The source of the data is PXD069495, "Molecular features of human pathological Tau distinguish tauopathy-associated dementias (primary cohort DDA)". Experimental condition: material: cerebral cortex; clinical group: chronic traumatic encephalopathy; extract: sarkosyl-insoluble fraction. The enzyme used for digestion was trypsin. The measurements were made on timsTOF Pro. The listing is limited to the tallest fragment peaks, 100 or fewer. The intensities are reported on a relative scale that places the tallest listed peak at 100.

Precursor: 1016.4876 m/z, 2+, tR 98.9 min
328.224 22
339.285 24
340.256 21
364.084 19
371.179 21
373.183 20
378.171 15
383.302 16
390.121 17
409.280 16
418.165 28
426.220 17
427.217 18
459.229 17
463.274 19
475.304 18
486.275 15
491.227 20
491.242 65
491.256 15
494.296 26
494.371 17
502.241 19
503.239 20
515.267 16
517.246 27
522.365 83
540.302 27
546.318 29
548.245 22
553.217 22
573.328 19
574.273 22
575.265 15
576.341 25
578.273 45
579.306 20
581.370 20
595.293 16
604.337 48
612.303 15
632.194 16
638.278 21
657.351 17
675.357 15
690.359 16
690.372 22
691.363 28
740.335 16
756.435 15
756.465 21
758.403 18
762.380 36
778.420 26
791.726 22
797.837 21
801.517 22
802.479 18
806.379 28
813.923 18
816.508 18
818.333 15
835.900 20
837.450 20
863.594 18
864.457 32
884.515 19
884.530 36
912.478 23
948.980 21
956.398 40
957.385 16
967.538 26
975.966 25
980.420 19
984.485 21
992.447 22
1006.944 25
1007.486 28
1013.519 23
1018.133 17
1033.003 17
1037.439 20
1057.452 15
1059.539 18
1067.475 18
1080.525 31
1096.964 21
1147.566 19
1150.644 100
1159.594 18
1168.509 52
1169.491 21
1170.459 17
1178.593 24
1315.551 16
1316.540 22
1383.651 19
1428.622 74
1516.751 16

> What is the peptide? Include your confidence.
LLLC(+47.98)LLM(+15.99)TSC(+71.04)DLSDQTK
Posterior probability: 90%

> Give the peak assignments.
b3 340.256 | y4 491.242 | b4 491.256 | a5 576.341 | y5 578.273 | b5 604.337 | y6 691.363 | y7 806.379 | b7 864.457 | y8 980.420 | precursor-CH4SO 2+ 984.485 | precursor-H2O 2+ 1007.486 | y9 1067.475 | y10 1168.509 | y11 1315.551 | y12 1428.622

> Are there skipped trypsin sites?
It has none.

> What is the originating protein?
cGMP-dependent 3',5'-cyclic phosphodiesterase (PDE2A, O00408), residues 798 to 814.

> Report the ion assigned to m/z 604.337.
For m/z 604.337, the assignment is b5: the first 5 residues (LLLCL), charge 1+.

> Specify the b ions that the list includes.
b3, b4, b5 and b7.